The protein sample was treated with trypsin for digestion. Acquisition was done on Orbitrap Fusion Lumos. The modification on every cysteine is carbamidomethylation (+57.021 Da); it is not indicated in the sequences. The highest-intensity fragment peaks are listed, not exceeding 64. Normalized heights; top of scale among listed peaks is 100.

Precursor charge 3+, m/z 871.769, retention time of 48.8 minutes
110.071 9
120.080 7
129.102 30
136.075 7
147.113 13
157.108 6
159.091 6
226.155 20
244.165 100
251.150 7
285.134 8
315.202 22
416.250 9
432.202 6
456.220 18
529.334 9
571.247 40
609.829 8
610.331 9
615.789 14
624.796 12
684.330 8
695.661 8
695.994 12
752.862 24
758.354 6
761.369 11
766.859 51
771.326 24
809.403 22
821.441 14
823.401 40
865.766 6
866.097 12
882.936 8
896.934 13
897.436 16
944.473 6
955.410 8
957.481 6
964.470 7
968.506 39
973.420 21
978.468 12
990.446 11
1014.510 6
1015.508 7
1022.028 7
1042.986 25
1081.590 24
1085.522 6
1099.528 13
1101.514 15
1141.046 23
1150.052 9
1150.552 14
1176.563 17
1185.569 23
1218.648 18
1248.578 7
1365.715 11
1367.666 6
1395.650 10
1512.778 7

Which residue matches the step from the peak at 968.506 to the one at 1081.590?
The gap is 113.084, which matches leucine or isoleucine (L/I), residue mass 113.084.

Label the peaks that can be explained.
y1 +K (147.11), y2 +P (244.17), y3 +A (315.20), y4 +T (416.25), y5 +L (529.33), y7 +YE (821.44), y8 +F (968.51), y9 +I (1081.59), y10 +H (1218.65), y10++ (609.83), y11 +F (1365.72), y12 +F (1512.78), y17++ (1022.03), b4 (456.22), b5 +D (571.25), b7 +AE (771.33), b9 +TT (973.42), b10 +K (1101.51), b11 +F (1248.58), b11++ (624.80), b12 +F (1395.65), b13++ +H (766.86), b14++ +I (823.40), b15++ +F (896.93), b16++ +Y (978.47), b17++ +E (1042.99), b18++ +L (1099.53), b19++ +T (1150.05), b20++ +A (1185.57), y1-H2O (129.10), y2-H2O (226.16), b9-H2O (955.41), b11-H2O++ (615.79), b19-H2O++ (1141.05), b20-H2O++ (1176.56), precursor-H2O+++ (865.77), precursor-NH3+++ (866.10), int(HI) (251.15), int(FH) (285.13), int(FFH) (432.20), imm. H (110.07), imm. F (120.08), imm. Y (136.08), y10++ 13C (610.33), b15++ 13C (897.44), b19++ 13C (1150.55)

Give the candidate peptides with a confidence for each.
RSPDDAETTKFFHIFYELTAPK [almost certain, 99%]

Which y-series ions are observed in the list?
y1, y2, y3, y4, y5, y7, y8, y9, y10, y11, y12 and y17.

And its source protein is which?
Putative carbohydrate metabolism domain-containing protein (PIOMA14_II_0312, A0A0T7AP35), residues 136 to 157 (not unique: other genes encoding it, 11).

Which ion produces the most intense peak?
The ion observed at m/z 244.165 is y2. It represents the last 2 residues (PK), charge 1+.